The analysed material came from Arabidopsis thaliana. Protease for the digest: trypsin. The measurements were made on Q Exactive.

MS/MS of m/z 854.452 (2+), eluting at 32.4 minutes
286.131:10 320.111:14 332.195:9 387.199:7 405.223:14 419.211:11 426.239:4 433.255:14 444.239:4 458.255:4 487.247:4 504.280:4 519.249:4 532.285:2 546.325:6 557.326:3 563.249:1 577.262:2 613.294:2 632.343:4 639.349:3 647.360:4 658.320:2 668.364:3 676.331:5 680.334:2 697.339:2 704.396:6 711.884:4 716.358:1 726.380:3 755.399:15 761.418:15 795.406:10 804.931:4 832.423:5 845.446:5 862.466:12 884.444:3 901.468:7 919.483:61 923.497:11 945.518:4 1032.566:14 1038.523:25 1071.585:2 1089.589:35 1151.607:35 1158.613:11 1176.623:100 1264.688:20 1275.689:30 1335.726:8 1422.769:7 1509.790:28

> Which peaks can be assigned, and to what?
{"y4": 332.195, "y6 +IT": 546.325, "y8 +GT": 704.396, "y9 +G": 761.418, "y10 +T": 862.466, "y11 +G": 919.483, "y12 +I": 1032.566, "y13 +G": 1089.589, "y14 +S": 1176.623, "y15 +V": 1275.689, "y16 +F": 1422.769, "y16²⁺": 711.884, "b5": 532.285, "b7 +SG": 676.331, "y11-H2O": 901.468, "y13-H2O": 1071.585, "y14-H2O": 1158.613, "b7-H2O": 658.320, "a5": 504.280, "parent-H2O²⁺": 845.446}

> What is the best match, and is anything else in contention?
IDGFVSGIGTGGTITGAGK (0.99)
Likely co-fragmented peptide: VVSSAIIDKYIGESAR (2+), giving y5 519.249, b6 557.326, y7 795.406, y8 923.497, y9 1038.523, y10 1151.607, y11 1264.688, y12 1335.726, y14 1509.790